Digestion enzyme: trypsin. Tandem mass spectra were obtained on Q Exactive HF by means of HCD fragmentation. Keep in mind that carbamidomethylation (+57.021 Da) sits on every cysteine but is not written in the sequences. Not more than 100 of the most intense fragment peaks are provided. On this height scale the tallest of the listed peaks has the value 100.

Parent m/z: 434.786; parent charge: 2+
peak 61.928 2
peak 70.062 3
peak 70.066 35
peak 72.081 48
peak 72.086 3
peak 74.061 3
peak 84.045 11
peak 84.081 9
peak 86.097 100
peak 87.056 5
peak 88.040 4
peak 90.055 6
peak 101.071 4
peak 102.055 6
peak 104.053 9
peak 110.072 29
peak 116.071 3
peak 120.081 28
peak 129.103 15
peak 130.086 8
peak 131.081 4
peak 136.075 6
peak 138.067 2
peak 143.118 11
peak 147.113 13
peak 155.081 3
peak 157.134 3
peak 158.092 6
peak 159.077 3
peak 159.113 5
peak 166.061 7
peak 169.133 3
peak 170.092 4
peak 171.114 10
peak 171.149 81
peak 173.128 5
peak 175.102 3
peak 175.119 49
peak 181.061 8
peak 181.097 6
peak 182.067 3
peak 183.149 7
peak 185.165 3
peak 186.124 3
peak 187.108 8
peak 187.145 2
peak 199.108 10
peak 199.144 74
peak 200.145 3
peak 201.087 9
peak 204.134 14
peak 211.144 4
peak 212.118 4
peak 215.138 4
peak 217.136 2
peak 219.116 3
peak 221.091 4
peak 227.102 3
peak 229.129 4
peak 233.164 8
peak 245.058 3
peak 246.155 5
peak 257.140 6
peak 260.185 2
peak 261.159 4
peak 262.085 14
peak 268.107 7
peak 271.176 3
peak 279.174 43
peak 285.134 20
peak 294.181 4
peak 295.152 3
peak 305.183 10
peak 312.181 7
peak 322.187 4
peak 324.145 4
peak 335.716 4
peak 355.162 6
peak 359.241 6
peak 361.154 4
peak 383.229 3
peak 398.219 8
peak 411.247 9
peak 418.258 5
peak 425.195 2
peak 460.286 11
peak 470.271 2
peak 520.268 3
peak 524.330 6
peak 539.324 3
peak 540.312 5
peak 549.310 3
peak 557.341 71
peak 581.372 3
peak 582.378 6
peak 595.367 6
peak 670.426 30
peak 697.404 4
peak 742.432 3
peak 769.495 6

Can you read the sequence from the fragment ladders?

With a charge of 2+, the precursor at m/z 434.786 amounts to 867.557 Da as a neutral molecule.

y series, C-terminal end first, starting from the mass of water plus a proton (19.018):
y1 175.119: +156.101 = R
y2 246.155: +71.036 = A
y3 359.241: +113.086 = L/I
y4 460.286: +101.045 = T
y5 557.341: +97.055 = P
y6 670.426: +113.085 = L/I
y7 769.495: +99.069 = V
Remainder from the last y ion to MH+: 99.07 = V

Calculated mass 867.554 Da; matched peptide VVLPTIAR. The masses do not tell L from I, so that choice is not read from the ladders.

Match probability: 0.99
Annotated peaks:
175.119 → y1
246.155 → y2
359.241 → y3
460.286 → y4
557.341 → y5
279.174 → y5²⁺
670.426 → y6
335.716 → y6²⁺
769.495 → y7
199.144 → b2
158.092 → y1-NH3
229.129 → y2-NH3
539.324 → y5-H2O
540.312 → y5-NH3
171.149 → a2
171.114 → int PT-CO
181.097 → int PT-H2O
183.149 → int LP-CO
187.145 → int TI-CO
199.108 → int PT
211.144 → int LP
215.138 → int TI
383.229 → int PTIA
70.066 → imm P
72.081 → imm V
74.061 → imm T
86.097 → imm L/I